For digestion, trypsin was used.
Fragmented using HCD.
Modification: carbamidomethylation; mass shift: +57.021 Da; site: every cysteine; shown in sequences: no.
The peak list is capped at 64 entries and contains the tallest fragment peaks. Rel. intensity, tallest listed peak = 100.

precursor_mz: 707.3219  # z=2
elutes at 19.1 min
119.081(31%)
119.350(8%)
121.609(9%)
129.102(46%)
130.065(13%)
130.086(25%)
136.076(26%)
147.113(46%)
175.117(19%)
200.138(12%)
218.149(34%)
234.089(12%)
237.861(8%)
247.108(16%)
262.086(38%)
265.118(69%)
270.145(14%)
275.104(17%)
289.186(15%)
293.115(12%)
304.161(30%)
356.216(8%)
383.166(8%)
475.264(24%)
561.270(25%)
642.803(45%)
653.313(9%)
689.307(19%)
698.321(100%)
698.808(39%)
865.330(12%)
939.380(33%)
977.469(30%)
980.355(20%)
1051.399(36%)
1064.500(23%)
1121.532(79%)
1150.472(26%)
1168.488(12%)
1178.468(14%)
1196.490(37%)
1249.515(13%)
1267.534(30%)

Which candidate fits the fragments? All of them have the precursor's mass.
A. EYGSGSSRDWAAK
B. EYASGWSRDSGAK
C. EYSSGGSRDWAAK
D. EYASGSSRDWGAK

A: EYGSGSSRDWAAK.

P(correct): 99%
Peaks accounted for: y(1) = 147.11, y(2) = 218.15, y(3) = 289.19, y(4) = 475.26, y(9) = 977.47, y(10) = 1064.50, y(11) = 1121.53, y(11)²⁺ = 561.27, y(12)²⁺ = 642.80, b(2) = 293.12, b(9) = 939.38, b(11) = 1196.49, b(12) = 1267.53, y(1)-H2O = 129.10, y(1)-NH3 = 130.09, y(2)-H2O = 200.14, b(2)-H2O = 275.10, b(11)-H2O = 1178.47, b(12)-H2O = 1249.52, a(2) = 265.12, precursor-H2O²⁺ = 698.32, precursor-NH3²⁺ = 698.81, imm. Y = 136.08